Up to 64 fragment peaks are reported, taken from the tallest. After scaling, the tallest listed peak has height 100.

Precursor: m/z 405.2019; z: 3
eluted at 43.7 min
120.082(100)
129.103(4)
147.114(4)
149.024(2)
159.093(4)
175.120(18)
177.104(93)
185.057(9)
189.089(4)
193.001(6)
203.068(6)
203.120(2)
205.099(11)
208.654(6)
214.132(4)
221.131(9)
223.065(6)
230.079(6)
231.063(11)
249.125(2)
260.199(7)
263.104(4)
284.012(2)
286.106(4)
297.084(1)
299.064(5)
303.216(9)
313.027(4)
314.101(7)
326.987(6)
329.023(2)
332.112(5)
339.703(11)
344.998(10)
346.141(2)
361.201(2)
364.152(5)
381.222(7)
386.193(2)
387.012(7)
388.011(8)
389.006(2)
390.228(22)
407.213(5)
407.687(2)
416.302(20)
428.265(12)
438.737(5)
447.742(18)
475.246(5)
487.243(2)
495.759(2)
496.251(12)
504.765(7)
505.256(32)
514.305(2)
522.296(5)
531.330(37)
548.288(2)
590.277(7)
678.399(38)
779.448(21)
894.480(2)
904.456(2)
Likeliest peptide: GFN(+0.98)DTFDLKR (prob. 0.99)
Formula: C54H80N14O18
Fragment ions:
120.082(100) immonium F
129.103(4) n/a
147.114(4) n/a
149.024(2) n/a
159.093(4) n/a
175.120(18) y1+
177.104(93) a2+
185.057(9) n/a
189.089(4) n/a
193.001(6) n/a
203.068(6) internal-N(+0.98)D-CO
203.120(2) n/a
205.099(11) b2+
208.654(6) y3++
214.132(4) n/a
221.131(9) internal-TF-CO
223.065(6) n/a
230.079(6) n/a
231.063(11) internal-N(+0.98)D
249.125(2) internal-TF
260.199(7) n/a
263.104(4) internal-FN(+0.98)
284.012(2) n/a
286.106(4) n/a
297.084(1) n/a
299.064(5) n/a
303.216(9) y2+
313.027(4) n/a
314.101(7) internal-N(+0.98)DT-H2O
326.987(6) n/a
329.023(2) n/a
332.112(5) internal-N(+0.98)DT
339.703(11) y5++
344.998(10) n/a
346.141(2) internal-DTF-H2O
361.201(2) n/a
364.152(5) internal-DTF
381.222(7) y6-H2O++
386.193(2) n/a
387.012(7) n/a
388.011(8) n/a
389.006(2) n/a
390.228(22) y6++
407.213(5) n/a
407.687(2) n/a
416.302(20) y3+
428.265(12) n/a
438.737(5) y7-H2O++
447.742(18) y7++
475.246(5) n/a
487.243(2) n/a
495.759(2) n/a
496.251(12) y8-H2O++
504.765(7) n/a
505.256(32) y8++
514.305(2) y4-NH3+
522.296(5) n/a
531.330(37) y4+
548.288(2) n/a
590.277(7) n/a
678.399(38) y5+
779.448(21) y6+
894.480(2) y7+
904.456(2) n/a

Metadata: Organism(s): Homo sapiens. The digestion used trypsin. The method of fragmentation was HCD.